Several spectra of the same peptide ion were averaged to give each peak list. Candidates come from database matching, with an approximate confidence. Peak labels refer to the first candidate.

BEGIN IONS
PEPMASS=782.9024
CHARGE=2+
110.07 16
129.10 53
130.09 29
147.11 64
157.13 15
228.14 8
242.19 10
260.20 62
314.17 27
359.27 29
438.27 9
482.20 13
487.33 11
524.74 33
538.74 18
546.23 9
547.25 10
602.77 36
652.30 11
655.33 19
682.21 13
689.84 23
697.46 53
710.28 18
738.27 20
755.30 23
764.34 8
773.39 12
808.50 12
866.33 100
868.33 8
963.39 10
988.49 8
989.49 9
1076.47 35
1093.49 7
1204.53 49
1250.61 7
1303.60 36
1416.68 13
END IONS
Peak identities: 147.11 [y1 +K]; 260.20 [y2 +L]; 359.27 [y3 +V]; 487.33 [y4 +Q]; 697.46 [y6 +PL]; 129.10 [y1-H2O]; 130.09 [y1-NH3]; 242.19 [y2-H2O]; 808.50 [y7-NH3]; 157.13 [a2]; 438.27 [internal-PLQV]; 110.07 [imm H]
Interpretation: ALCPDCHQPLQVLK 90%
Formula: C68H113N19O19S2 | Explained intensity: 38% | Backbone bonds with an ion: 5 of 13

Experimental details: Source organism: Escherichia coli. The fragments were produced by HCD.